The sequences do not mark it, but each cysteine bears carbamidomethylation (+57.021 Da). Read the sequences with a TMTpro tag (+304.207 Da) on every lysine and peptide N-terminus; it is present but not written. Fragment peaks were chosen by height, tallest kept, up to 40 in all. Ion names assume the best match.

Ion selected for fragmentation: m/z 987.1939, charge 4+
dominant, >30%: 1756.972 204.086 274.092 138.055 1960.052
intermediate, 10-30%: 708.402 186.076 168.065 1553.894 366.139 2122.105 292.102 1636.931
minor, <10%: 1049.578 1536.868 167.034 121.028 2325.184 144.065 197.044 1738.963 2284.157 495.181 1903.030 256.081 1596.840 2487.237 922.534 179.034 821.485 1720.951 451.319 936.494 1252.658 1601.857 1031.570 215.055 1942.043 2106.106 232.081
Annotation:
  451.319 y1
  708.402 y3
  821.485 y4
  922.534 y5
  138.055 HexNAc fragment
  144.065 HexNAc fragment
  168.065 HexNAc-2H2O
  186.076 HexNAc-H2O
  204.086 HexNAc
  274.092 NeuAc-H2O
  292.102 NeuAc
  366.139 HexHexNAc
  1553.894 Y0
  1756.972 Y1
  1903.030 Y1+Fuc
  1960.052 Y2
  2106.106 Y2+Fuc
  2122.105 Y3
  2284.157 Y4
Candidate: GGN[+2391.8569]VTLPCK, 0.90
Modifications: an N-glycan of composition HexNAc5Hex4Fuc1NeuAc2 on N3 | Molecular formula: C147[13C]14H267N21[15N]4O84S | Calculated monoisotopic mass: 3944.7461 Da | Explained intensity: 82% | Cleavages seen: 4 of 8 | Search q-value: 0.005 | Protein's organism: Rattus norvegicus | Stretches of unproven order: G1-V4, P7-C8

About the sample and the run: The specimen is from Rattus norvegicus. Sample details: material: hippocampus; time: young adult (8 weeks old at start); tmt mix: ethanol gavage and water gavage rats; fraction: 24. Peptides were generated by digestion with trypsin. Instrument = Q Exactive HF.